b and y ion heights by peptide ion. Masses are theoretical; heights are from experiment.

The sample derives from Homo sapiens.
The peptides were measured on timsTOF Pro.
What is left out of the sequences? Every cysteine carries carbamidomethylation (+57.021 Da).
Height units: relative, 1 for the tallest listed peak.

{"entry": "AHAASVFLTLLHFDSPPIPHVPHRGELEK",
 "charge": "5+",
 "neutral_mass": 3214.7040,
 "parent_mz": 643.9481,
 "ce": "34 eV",
 "mz_array": [351.178, 399.219, 449.743, 537.278, 649.852, 762.404, 797.430, 805.920, 854.446, 868.464, 902.973, 965.516, 1298.696],
 "intensity_array": [0.441, 0.299, 0.559, 0.252, 1.000, 0.701, 0.480, 0.551, 0.362, 0.189, 0.354, 0.386, 0.331],
 "annotation": ["b4", "b8^2", "b9^2", "b6", "y11^2", "b14^2", "b8", "b15^2", "b16^2", "y7", "b17^2", "y8", "y11"]}

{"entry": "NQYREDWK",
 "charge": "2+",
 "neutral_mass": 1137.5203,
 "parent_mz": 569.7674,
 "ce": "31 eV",
 "mz_array": [333.192, 406.172, 448.219, 562.273, 577.262, 733.363, 806.343, 896.426, 992.422, 1024.485],
 "intensity_array": [0.772, 0.877, 0.474, 0.860, 0.719, 0.474, 1.000, 0.175, 0.579, 0.737],
 "annotation": ["y2", "b3", "y3", "b4", "y4", "y5", "b6", "y6", "b7", "y7"]}

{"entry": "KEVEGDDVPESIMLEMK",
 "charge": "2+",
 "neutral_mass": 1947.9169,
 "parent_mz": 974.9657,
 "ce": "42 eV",
 "mz_array": [258.145, 278.153, 407.196, 486.256, 520.280, 543.277, 651.320, 658.304, 773.331, 872.400, 1077.532, 1176.600],
 "intensity_array": [0.354, 0.378, 0.720, 1.000, 0.537, 0.390, 0.512, 0.134, 0.524, 0.720, 0.317, 0.598],
 "annotation": ["b2", "y2", "y3", "b4", "y4", "b5", "y5", "b6", "b7", "b8", "y9", "y10"]}

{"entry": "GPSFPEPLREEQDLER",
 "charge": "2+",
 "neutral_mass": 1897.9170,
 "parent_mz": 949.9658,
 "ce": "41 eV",
 "mz_array": [242.114, 417.246, 615.277, 660.331, 981.515],
 "intensity_array": [0.833, 0.849, 0.348, 1.000, 0.167],
 "annotation": ["b3", "y3", "b6", "y5", "b9"]}

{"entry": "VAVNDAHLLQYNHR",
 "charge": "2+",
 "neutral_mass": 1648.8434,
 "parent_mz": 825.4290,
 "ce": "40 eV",
 "mz_array": [270.181, 312.178, 384.224, 426.221, 499.251, 570.288, 589.284, 707.347, 717.343, 820.431, 830.427, 933.515, 943.511, 1061.574, 1080.570, 1151.607, 1224.637, 1266.634, 1380.677, 1475.739],
 "intensity_array": [0.573, 0.251, 0.070, 0.170, 0.532, 0.415, 0.614, 0.667, 0.655, 0.749, 1.000, 0.234, 0.790, 0.316, 0.275, 0.170, 0.380, 0.058, 0.129, 0.257],
 "annotation": ["b3", "y2", "b4", "y3", "b5", "b6", "y4", "b7", "y5", "b8", "y6", "b9", "y7", "b10", "y8", "y9", "b11", "y10", "y11", "b13"]}

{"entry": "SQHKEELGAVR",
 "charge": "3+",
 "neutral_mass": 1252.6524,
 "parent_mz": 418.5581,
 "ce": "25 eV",
 "mz_array": [274.187, 353.157, 370.172, 402.246, 426.714, 451.259, 481.252, 515.330, 519.788, 610.294, 644.373, 739.337, 773.415, 901.510],
 "intensity_array": [0.721, 0.186, 0.228, 1.000, 0.047, 0.051, 0.121, 0.195, 0.386, 0.233, 0.195, 0.302, 0.307, 0.284],
 "annotation": ["y2", "b3", "b6^2", "y4", "b7^2", "y8^2", "b4", "y5", "y9^2", "b5", "y6", "b6", "y7", "y8"]}

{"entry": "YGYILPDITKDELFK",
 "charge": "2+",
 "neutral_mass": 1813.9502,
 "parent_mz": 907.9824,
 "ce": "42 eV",
 "mz_array": [384.155, 407.265, 497.239, 536.308, 610.324, 707.376, 935.487, 1205.641],
 "intensity_array": [1.000, 0.612, 0.562, 0.737, 0.450, 0.312, 0.612, 0.562],
 "annotation": ["b3", "y3", "b4", "y4", "b5", "b6", "b8", "y10"]}

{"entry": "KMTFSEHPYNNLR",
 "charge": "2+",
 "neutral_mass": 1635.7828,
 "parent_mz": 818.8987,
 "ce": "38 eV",
 "mz_array": [402.246, 724.333, 776.405, 861.392, 913.464, 1129.538, 1276.607, 1377.655],
 "intensity_array": [0.465, 0.116, 1.000, 0.256, 0.337, 0.140, 0.314, 0.628],
 "annotation": ["y3", "b6", "y6", "b7", "y7", "y9", "y10", "y11"]}

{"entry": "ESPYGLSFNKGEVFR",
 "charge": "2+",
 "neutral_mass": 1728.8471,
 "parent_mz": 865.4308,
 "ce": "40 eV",
 "mz_array": [421.256, 534.219, 550.298, 607.320, 647.304, 735.415, 849.458, 1083.558, 1196.642],
 "intensity_array": [0.224, 0.224, 0.612, 0.204, 0.714, 0.775, 0.204, 1.000, 0.551],
 "annotation": ["y3", "b5", "y4", "y5", "b6", "y6", "y7", "y9", "y10"]}

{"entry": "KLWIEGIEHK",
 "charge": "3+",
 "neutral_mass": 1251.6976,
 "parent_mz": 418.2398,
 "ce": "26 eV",
 "mz_array": [284.172, 413.214, 413.227, 428.266, 526.298, 541.350, 583.320, 670.392, 712.362, 825.446, 1011.526],
 "intensity_array": [0.443, 0.557, 0.336, 0.916, 0.183, 0.313, 1.000, 0.229, 0.351, 0.351, 0.359],
 "annotation": ["y2", "y3", "y7^2", "b3", "y4", "b4", "y5", "b5", "y6", "y7", "y8"]}